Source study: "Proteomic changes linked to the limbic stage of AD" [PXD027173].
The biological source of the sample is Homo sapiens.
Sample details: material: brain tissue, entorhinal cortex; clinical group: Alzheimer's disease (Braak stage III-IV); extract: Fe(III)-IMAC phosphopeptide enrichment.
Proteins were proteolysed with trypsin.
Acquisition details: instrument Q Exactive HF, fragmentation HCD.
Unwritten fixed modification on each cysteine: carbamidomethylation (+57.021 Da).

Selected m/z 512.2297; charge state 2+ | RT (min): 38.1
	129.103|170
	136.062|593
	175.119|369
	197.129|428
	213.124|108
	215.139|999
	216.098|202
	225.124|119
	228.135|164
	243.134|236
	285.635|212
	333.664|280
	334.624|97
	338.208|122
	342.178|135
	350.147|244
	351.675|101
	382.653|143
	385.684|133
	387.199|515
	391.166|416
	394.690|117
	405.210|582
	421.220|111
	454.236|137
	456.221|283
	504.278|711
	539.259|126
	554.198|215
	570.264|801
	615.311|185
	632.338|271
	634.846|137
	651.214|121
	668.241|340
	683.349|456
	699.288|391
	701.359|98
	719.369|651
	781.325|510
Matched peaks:
  175.119 y1
  215.139 a2
  225.124 b2-H2O
  228.135 int LN
  243.134 b2
  285.635 y5-H3PO4 2+
  334.624 y5 2+
  338.208 b3-H2O
  342.178 y6-H3PO4 2+
  382.653 y6-NH3 2+
  387.199 y3
  391.166 y6 2+
  456.221 y4-H3PO4
  554.198 y4
  570.264 y5-H3PO4
  651.214 y5-NH3
  668.241 y5
  683.349 y6-H3PO4
  781.325 y6
Likeliest peptide: EILNS(+79.97)PDR (0.99)
Calculated monoisotopic mass: 1022.4434 Da; Precursor mass error: +1.4 ppm; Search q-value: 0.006; Neutral mass: 1022.445 Da; Order not shown by the fragments: E1-I2, P6-D7